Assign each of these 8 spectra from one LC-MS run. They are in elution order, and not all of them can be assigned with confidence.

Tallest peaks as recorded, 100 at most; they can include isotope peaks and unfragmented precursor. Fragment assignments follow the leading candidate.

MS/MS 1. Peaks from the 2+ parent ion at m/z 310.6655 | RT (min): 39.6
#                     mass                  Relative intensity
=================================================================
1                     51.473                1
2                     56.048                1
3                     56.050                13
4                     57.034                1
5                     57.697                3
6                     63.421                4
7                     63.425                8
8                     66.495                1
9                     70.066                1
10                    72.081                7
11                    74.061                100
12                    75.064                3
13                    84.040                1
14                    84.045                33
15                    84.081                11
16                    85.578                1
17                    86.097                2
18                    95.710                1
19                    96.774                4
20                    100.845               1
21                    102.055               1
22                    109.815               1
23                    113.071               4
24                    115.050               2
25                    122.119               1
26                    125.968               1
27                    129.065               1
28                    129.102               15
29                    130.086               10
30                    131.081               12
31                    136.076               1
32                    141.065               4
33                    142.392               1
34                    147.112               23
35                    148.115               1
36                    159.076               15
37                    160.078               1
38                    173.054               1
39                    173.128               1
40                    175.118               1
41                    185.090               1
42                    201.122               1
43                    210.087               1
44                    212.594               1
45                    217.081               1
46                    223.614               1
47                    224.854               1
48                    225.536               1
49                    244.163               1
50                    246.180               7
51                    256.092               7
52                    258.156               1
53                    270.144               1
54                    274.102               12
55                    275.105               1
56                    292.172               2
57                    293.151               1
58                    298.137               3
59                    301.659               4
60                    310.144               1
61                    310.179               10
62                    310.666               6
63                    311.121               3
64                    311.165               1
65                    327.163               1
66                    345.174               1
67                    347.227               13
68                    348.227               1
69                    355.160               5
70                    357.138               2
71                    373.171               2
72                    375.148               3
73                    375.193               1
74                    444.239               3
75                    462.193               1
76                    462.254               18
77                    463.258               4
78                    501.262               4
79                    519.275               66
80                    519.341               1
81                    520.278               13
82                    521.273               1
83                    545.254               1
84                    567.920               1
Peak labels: nothing assigned
Best candidate: unknown

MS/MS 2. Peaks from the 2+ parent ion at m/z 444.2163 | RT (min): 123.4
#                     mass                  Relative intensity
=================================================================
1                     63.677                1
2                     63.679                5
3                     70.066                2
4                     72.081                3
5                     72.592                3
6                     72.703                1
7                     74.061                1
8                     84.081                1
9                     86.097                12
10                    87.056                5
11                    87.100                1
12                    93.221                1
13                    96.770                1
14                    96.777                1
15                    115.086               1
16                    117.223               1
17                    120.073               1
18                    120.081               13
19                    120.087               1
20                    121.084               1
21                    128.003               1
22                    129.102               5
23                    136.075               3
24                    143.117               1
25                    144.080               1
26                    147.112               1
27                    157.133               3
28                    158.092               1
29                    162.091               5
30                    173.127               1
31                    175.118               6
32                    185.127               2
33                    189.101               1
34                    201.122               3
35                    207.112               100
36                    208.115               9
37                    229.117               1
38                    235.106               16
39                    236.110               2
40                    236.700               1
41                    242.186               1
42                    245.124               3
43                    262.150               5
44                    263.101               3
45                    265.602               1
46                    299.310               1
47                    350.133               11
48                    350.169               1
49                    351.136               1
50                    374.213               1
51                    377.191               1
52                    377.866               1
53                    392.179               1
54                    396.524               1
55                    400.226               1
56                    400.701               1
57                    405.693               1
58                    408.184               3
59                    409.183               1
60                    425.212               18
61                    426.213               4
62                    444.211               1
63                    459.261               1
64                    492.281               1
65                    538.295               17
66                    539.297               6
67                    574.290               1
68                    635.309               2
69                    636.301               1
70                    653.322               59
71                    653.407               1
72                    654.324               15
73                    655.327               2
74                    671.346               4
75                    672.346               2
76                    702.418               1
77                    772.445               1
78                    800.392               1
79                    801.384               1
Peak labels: nothing assigned
Best candidate: unknown

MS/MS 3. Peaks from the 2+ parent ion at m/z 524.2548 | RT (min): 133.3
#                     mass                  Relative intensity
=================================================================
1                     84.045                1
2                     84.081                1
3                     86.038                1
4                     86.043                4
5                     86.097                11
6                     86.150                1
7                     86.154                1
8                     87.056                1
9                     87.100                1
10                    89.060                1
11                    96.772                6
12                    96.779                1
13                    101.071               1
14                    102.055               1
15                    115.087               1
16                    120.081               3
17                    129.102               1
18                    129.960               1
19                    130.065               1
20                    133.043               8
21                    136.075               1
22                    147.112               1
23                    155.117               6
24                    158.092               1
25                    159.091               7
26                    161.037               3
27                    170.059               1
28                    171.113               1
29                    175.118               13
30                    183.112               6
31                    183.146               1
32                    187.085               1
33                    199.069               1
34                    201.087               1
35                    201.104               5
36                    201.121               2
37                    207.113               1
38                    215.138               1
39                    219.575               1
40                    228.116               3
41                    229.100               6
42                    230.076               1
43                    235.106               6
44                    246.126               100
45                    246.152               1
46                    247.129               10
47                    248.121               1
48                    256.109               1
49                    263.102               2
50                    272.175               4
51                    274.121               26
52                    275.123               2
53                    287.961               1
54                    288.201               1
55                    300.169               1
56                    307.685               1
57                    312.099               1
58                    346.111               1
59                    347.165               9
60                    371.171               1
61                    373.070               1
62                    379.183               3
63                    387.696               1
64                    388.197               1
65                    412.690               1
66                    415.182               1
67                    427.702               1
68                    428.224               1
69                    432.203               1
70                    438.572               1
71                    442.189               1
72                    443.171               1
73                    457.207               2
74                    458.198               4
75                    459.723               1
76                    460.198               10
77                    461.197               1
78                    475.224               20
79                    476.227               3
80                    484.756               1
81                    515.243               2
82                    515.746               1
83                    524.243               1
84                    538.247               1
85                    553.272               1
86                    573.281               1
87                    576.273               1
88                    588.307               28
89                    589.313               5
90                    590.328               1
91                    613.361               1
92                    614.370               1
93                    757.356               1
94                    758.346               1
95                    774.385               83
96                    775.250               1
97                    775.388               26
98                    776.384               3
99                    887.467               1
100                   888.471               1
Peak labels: nothing assigned
Best candidate: no peptide assigned

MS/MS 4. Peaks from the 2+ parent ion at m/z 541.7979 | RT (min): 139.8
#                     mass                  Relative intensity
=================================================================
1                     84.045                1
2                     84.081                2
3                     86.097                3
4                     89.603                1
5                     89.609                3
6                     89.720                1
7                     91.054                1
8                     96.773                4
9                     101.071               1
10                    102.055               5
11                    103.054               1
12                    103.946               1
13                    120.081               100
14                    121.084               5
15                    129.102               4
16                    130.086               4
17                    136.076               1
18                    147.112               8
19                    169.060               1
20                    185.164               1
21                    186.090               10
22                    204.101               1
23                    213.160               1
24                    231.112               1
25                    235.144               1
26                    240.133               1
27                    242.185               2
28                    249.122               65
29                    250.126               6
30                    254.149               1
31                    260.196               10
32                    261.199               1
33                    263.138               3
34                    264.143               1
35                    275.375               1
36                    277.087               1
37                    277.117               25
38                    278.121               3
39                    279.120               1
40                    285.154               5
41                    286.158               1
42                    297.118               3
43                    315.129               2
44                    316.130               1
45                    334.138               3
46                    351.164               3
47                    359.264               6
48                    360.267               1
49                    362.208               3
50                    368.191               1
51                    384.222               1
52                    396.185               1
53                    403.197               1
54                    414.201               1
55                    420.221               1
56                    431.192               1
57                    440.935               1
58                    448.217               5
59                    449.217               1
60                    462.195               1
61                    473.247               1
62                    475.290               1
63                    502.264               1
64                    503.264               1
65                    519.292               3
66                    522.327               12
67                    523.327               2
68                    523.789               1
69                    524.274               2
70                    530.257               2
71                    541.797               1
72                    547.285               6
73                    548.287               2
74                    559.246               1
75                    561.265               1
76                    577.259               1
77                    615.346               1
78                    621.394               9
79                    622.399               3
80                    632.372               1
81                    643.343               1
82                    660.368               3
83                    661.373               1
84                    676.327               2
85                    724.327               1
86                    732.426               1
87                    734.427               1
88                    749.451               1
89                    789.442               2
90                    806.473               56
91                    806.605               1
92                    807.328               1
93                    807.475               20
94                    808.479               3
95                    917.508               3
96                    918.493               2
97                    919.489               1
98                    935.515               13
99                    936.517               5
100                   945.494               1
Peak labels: 147.112 y1 +K, 260.196 y2 +L, 359.264 y3 +V, 522.327 y4 +Y, 621.394 y5 +V, 749.451 y6 +Q, 806.473 y7 +G, 935.515 y8 +E, 277.117 b2 +FE, 334.138 b3 +G, 462.195 b4 +Q, 561.265 b5 +V, 724.327 b6 +Y, 129.102 y1-18, 130.086 y1-17, 242.185 y2-18, 732.426 y6-17, 789.442 y7-17, 917.508 y8-18, 918.493 y8-17, 249.122 a2, 541.797 prec(2+), 185.164 VL-28 internal, 213.160 VL internal, 235.144 VY-28 internal, 263.138 VY internal, 285.154 GQV internal, 297.118 EGQ-18 internal, 315.129 EGQ internal, 362.208 VYV internal, 448.217 GQVY internal, 475.290 VYVL internal, 84.045 imm. E-18, 84.081 imm. K-17, 86.097 imm. L/I, 101.071 imm. Q, 102.055 imm. E, 120.081 imm. F, 136.076 imm. Y, 121.084 imm. F 13C, 250.126 a2 13C, 261.199 y2 13C, 264.143 VY internal 13C, 278.121 b2 13C, 286.158 GQV internal 13C, 316.130 EGQ internal 13C, 360.267 y3 13C, 449.217 GQVY internal 13C, 523.327 y4 13C, 622.399 y5 13C, 807.475 y7 13C, 808.479 y7 13C2, 919.489 y8-17 13C, 936.517 y8 13C
Best candidate: FEGQVYVLK
Reliability: firm
Runners-up: none
Share of listed intensity explained: 87% | Backbone bonds with an ion: 8 of 8

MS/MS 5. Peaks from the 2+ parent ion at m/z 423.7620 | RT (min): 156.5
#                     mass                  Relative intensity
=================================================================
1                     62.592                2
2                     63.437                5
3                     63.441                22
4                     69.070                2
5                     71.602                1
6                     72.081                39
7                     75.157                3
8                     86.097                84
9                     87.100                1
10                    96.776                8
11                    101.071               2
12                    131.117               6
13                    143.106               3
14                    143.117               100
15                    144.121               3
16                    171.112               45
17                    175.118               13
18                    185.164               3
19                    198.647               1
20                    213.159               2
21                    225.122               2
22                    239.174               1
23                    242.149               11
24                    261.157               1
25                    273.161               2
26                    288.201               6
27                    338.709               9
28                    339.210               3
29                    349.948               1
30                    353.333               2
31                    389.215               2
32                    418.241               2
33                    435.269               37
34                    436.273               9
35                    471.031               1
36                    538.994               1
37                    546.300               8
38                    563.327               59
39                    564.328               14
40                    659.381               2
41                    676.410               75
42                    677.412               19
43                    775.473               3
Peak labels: 175.118 y1 +R, 288.201 y2 +L, 435.269 y3 +F, 563.327 y4 +Q, 676.410 y5 +I, 338.709 y5(2+), 775.473 y6 +V, 171.112 b2 +AV, 418.241 y3-17, 546.300 y4-17, 659.381 y5-17, 143.117 a2, 185.164 VI-28 internal, 213.159 VI internal, 242.149 IQ internal, 261.157 FL internal, 389.215 IQF internal, 72.081 imm. V, 86.097 imm. L/I, 101.071 imm. Q, 87.100 imm. L/I 13C, 144.121 a2 13C, 339.210 y5(2+) 13C, 436.273 y3 13C, 564.328 y4 13C, 677.412 y5 13C
Best candidate: AVIQFLR
Reliability: good
Runners-up: none
Share of listed intensity explained: 90% | Backbone bonds with an ion: 6 of 6

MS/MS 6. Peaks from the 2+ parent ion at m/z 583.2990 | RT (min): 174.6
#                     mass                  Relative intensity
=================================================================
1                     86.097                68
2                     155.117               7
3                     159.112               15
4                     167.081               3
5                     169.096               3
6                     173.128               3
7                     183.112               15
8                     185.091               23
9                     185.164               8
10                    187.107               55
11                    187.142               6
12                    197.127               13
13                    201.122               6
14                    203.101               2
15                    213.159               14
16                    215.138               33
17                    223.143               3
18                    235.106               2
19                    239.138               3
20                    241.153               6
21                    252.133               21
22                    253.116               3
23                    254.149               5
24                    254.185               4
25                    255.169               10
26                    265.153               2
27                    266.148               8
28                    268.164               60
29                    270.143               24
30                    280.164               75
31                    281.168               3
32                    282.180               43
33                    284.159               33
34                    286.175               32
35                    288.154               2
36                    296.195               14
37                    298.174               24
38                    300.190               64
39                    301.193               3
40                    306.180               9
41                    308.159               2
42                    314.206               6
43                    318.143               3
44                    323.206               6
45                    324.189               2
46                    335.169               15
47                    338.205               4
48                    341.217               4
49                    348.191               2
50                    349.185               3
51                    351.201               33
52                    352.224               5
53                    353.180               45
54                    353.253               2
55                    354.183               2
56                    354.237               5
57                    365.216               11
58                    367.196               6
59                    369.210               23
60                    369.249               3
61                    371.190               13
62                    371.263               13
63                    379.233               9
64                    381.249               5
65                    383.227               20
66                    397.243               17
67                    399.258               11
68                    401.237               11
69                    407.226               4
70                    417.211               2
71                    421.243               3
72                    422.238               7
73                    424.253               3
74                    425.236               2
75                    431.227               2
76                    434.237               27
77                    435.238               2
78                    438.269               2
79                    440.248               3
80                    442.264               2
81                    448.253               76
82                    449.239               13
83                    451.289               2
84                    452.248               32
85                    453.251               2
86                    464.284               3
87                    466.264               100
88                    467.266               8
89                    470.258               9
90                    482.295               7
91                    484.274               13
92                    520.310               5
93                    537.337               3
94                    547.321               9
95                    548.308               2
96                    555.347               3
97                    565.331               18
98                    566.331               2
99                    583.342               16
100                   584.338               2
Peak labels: nothing assigned
Best candidate: unassigned

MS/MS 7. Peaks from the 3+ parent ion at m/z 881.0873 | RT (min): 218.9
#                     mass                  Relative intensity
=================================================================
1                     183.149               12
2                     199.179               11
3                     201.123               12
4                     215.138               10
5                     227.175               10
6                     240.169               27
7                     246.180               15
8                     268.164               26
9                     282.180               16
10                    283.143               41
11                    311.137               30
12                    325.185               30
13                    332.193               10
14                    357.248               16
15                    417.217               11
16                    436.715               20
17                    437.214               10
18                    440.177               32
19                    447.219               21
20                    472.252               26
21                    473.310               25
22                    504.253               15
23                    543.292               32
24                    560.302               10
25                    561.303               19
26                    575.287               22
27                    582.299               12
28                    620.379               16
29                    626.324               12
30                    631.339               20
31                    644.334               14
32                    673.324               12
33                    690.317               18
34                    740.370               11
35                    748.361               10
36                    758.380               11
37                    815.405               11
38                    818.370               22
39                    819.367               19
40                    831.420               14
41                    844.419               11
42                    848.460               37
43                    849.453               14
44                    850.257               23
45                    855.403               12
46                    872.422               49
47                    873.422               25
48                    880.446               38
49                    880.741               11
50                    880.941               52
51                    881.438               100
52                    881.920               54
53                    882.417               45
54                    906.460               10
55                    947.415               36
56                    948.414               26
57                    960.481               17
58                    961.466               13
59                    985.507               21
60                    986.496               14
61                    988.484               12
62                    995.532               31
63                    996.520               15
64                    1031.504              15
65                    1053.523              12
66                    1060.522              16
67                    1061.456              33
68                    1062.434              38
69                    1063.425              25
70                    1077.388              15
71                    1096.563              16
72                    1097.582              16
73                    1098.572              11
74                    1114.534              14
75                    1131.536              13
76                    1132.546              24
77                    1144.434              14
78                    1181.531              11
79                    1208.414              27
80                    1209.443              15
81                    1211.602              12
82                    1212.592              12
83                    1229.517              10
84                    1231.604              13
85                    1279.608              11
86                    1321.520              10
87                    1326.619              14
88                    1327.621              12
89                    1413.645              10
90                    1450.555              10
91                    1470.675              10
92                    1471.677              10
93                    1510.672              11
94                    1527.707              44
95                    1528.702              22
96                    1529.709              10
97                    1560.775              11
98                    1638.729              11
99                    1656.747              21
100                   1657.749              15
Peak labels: nothing assigned
Best candidate: unknown

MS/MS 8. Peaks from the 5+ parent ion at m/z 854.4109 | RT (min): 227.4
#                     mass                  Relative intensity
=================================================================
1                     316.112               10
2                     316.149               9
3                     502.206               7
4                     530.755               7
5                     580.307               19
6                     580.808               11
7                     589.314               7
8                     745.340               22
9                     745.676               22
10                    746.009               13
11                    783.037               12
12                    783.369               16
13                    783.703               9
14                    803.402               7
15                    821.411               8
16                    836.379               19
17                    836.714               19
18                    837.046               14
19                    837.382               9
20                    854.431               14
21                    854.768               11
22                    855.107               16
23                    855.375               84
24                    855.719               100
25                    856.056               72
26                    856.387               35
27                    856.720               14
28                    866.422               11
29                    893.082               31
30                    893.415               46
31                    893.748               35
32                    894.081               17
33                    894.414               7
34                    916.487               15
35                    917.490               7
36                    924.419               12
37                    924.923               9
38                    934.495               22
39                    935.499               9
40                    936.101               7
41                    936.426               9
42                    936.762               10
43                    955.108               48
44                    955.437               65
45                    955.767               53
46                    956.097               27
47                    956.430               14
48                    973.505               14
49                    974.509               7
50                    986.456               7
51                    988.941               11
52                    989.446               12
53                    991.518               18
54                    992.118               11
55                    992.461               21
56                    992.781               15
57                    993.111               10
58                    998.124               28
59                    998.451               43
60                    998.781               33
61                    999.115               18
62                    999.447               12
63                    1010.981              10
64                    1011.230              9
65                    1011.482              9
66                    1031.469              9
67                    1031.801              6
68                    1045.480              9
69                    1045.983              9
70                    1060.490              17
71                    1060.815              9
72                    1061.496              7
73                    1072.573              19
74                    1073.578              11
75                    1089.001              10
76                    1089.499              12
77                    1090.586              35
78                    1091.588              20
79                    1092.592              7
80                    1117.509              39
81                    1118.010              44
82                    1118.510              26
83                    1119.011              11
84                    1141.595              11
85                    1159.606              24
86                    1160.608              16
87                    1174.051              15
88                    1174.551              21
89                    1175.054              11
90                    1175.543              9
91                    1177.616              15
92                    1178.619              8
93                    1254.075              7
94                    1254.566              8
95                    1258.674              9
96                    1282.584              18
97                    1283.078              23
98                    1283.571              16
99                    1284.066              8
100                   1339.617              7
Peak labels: nothing assigned
Best candidate: no peptide assigned

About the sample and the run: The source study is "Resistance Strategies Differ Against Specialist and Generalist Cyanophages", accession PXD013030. Sample conditions: organism: Synechococcus; treatment: cyanophage infection. The proteins were cleaved with trypsin. Spectra were acquired by HCD fragmentation; the instrument was Q Exactive.